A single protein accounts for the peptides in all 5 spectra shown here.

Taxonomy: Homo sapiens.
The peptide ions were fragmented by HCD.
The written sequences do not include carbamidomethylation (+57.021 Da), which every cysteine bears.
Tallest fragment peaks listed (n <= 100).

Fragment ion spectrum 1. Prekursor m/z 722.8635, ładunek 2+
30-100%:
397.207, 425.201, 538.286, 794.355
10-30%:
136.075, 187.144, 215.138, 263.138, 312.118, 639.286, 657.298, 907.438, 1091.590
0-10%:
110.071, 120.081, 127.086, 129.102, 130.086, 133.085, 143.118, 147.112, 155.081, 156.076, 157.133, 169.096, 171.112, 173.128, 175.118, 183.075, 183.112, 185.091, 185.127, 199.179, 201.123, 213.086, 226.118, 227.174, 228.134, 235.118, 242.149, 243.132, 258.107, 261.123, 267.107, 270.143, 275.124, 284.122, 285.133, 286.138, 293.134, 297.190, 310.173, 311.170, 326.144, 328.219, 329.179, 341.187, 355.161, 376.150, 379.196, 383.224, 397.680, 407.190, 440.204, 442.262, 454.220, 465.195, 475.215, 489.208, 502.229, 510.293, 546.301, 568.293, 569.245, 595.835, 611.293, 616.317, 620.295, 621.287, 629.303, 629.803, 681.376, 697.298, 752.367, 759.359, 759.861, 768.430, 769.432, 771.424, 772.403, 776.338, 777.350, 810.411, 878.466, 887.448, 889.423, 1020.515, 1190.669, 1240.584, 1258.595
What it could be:
1. [-17.0265]-QAELLLPGAEFHH (99%)
Interpreted peaks: 110.071 = imm H; 120.081 = imm F; 155.081 = a2; 156.076 = y1; 183.075 = b2; 199.179 = int(LL-CO); 215.138 = int(EL-CO); 226.118 = int(PGA); 227.174 = int(LL); 243.132 = int(EL); 258.107 = int(GAE); 275.124 = y2-H2O; 284.122 = a3; 285.133 = int(FH); 293.134 = y2; 312.118 = b3; 355.161 = int(PGAE); 397.207 = a4; 397.680 = y7^2; 407.190 = b4-H2O; 425.201 = b4; 440.204 = y3; 454.220 = y8^2; 502.229 = int(PGAEF); 510.293 = a5; 538.286 = b5; 569.245 = y4; 639.286 = int(PGAEFH); 697.298 = y6; 776.338 = y7-H2O; 794.355 = y7; 889.423 = y8-H2O; 907.438 = y8; 1020.515 = y9

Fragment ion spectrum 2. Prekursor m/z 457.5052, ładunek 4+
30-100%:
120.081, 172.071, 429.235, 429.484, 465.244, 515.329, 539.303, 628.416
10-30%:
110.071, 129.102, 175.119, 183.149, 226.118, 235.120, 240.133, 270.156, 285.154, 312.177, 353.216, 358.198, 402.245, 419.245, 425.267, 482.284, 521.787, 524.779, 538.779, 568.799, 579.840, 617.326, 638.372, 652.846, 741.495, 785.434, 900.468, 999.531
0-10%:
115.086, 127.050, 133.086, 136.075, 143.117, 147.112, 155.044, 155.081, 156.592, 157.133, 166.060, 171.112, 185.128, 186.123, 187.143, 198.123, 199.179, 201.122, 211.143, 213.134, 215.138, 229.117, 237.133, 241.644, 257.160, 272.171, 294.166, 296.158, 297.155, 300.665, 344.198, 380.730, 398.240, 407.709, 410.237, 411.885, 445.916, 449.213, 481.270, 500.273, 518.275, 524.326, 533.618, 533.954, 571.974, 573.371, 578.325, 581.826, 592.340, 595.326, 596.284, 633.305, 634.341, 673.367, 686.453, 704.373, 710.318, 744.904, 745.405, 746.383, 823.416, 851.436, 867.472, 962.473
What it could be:
1. LPQALAPHVDFVGGLHR (99%)
Interpreted peaks: 110.071 = imm H; 120.081 = imm F; 156.592 = y2^2; 175.119 = y1; 183.149 = a2; 211.143 = b2; 213.134 = y3^2; 241.644 = y4^2; 270.156 = y5^2; 294.166 = y2-H2O; 297.155 = int(PQA); 312.177 = y2; 353.216 = int(ALAP); 410.237 = b4; 411.885 = y11^3; 425.267 = y3; 429.235 = y16^4; 429.484 = y16^4+i; 449.213 = int(PHVD); 482.284 = y4; 500.273 = y9^2; 521.787 = b10^2; 539.303 = y5; 568.799 = y10^2; 571.974 = y16^3; 578.325 = int(PQALAP); 595.326 = b11^2; 596.284 = int(PHVDF); 617.326 = y11^2; 638.372 = y6; 652.846 = y12^2; 673.367 = b13^2; 744.904 = y14^2; 745.405 = y14^2+i; 785.434 = y7; 900.468 = y8; 999.531 = y9

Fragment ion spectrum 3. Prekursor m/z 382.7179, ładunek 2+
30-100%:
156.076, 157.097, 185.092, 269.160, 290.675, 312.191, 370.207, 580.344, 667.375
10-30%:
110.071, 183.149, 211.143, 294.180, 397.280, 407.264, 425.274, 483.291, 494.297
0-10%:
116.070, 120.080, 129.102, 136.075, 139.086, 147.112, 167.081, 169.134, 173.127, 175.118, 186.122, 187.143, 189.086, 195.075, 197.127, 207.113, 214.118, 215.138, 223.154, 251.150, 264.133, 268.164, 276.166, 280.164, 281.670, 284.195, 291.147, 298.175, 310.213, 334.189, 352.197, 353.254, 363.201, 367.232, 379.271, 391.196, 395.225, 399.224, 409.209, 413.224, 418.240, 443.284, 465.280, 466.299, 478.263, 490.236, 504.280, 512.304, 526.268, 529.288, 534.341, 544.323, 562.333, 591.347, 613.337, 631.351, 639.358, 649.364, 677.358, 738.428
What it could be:
1. PSPLTLH (99%)
Interpreted peaks: 110.071 = imm H; 156.076 = y1; 157.097 = a2; 167.081 = b2-H2O; 183.149 = int(PL-CO); 185.092 = b2; 187.143 = int(LT-CO); 197.127 = int(LT-H2O); 211.143 = int(PL); 215.138 = int(LT); 251.150 = y2-H2O; 264.133 = b3-H2O; 269.160 = y2; 280.164 = int(SPL-H2O); 281.670 = y5-H2O^2; 290.675 = y5^2; 294.180 = int(PLT-H2O); 298.175 = int(SPL); 312.191 = int(PLT); 334.189 = y6^2; 352.197 = y3-H2O; 367.232 = a4; 370.207 = y3; 395.225 = b4; 399.224 = int(SPLT); 425.274 = int(PLTL); 465.280 = y4-H2O; 478.263 = b5-H2O; 483.291 = y4; 562.333 = y5-H2O; 580.344 = y5; 591.347 = b6-H2O; 649.364 = y6-H2O; 667.375 = y6

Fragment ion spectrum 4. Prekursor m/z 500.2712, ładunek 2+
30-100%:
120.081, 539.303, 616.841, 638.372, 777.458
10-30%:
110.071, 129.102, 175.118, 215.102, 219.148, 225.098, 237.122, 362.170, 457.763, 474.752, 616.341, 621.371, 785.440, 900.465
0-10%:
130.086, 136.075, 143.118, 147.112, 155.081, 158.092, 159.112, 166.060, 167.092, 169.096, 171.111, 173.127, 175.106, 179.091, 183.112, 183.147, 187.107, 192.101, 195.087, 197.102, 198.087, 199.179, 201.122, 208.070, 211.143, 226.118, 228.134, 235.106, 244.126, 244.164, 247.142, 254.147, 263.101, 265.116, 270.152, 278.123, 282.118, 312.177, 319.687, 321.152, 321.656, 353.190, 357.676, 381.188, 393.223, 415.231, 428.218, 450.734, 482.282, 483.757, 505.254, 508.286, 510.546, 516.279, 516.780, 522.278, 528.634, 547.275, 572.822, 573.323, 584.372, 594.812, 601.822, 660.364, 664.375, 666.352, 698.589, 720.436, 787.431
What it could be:
1. VDFVGGLHR (99%)
Interpreted peaks: 110.071 = imm H; 120.081 = imm F; 143.118 = int(GL-CO); 158.092 = y1-NH3; 171.111 = int(GL); 175.118 = y1; 187.107 = a2; 215.102 = b2; 219.148 = int(FV-CO); 228.134 = int(GGL); 235.106 = int(DF-CO); 247.142 = int(FV); 263.101 = int(DF); 270.152 = y5^2; 312.177 = y2; 319.687 = y6^2; 362.170 = b3; 393.223 = y7^2; 450.734 = y8^2; 482.282 = y4; 522.278 = y5-NH3; 539.303 = y5; 638.372 = y6; 785.440 = y7; 900.465 = y8

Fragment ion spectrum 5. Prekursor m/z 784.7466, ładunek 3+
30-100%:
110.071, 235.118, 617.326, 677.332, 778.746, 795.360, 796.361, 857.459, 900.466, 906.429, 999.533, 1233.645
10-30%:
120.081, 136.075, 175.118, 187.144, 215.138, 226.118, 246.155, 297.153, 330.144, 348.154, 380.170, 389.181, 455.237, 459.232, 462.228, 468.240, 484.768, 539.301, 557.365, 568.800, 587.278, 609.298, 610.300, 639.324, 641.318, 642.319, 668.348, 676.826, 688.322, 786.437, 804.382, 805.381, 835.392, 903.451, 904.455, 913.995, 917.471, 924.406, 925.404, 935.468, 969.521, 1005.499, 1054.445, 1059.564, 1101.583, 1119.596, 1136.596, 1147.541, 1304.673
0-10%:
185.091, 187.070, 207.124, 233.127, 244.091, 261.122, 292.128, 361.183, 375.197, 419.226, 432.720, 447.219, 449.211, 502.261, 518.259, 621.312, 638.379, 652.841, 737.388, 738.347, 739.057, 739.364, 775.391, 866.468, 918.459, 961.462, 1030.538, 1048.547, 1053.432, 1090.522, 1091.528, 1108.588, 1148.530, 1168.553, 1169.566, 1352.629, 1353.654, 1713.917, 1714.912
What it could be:
1. HPYQLPQALAPHVDFVGGLHR (99%)
Interpreted peaks: 110.071 = imm H; 120.081 = imm F; 136.075 = imm Y; 175.118 = y1; 207.124 = a2; 226.118 = int(PQ); 233.127 = int(PY-CO); 235.118 = b2; 261.122 = int(PY); 292.128 = int(YQ); 297.153 = int(PQA); 361.183 = int(FVGG); 380.170 = b3-H2O; 389.181 = int(PYQ); 432.720 = b7^2; 449.211 = int(PHVD); 459.232 = b8-H2O^2; 468.240 = b8^2; 502.261 = int(PYQL); 539.301 = y5; 568.800 = y10^2; 617.326 = y11^2; 621.312 = b5-H2O; 638.379 = y6; 639.324 = b5; 652.841 = y12^2; 668.348 = b12-H2O^2; 739.057 = y20^3; 775.391 = b14-H2O^2; 778.746 = parent-H2O^3; 857.459 = y16^2; 900.466 = y8; 913.995 = y17^2; 935.468 = b8; 969.521 = y18-NH3^2; 999.533 = y9; 1030.538 = b9-H2O; 1048.547 = b9; 1059.564 = y19^2; 1101.583 = b10-H2O; 1119.596 = b10; 1136.596 = y10; 1233.645 = y11; 1304.673 = y12; 1713.917 = y16; 1714.912 = y16+i

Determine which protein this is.
Tripeptidyl-peptidase 1 (TPP1, O14773).

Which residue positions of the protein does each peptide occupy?
PSPLTLH (91-97), QAELLLPGAEFHH (128-140), HPYQLPQALAPHVDFVGGLHR (155-175), LPQALAPHVDFVGGLHR (159-175), VDFVGGLHR (167-175).

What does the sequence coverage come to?
Residues covered: 41; residues in the protein: 563; coverage: 7%.